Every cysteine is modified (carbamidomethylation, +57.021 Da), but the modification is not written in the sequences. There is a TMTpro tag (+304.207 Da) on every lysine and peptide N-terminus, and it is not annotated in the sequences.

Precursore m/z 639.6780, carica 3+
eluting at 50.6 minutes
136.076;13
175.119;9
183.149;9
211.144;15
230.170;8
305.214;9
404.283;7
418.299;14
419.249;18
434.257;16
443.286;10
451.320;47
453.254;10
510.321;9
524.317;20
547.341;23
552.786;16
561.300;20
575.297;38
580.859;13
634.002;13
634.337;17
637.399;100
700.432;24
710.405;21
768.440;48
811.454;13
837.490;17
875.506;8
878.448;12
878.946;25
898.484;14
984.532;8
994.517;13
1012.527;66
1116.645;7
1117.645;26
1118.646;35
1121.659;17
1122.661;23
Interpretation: EIYTSNHMWK
P(correct): 0.99
Mods: only the fixed ones | Error: +0.5 ppm | Bonds covered: 9 of 9 | Protein match: Inositol 1,4,5-trisphosphate-gated calcium channel ITPR1 (Itpr1, P11881) | Residues: 1439-1448 | Organism: Mus musculus | Precursor neutral mass: 1916.012 Da | Order not fixed by the main ion series: none
Peak annotations:
637.399 → y2
1012.527 → b6
768.440 → y3
451.320 → y1
575.297 → b7^2
547.341 → b2
710.405 → b3
634.337 → prec-NH3^3 13C
434.257 → b1
898.484 → b5
811.454 → b4
136.076 → Imm-Y
994.517 → b6-H2O
634.002 → prec-NH3^3
453.254 → y4^2
305.214 → tag ion
984.532 → a6

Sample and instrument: The sample was sourced from Mus musculus. Sample details: extract: streptavidin-enriched biotinylated proteins; fraction: fraction 8. For digestion, trypsin was used. The peptide ions were fragmented by HCD.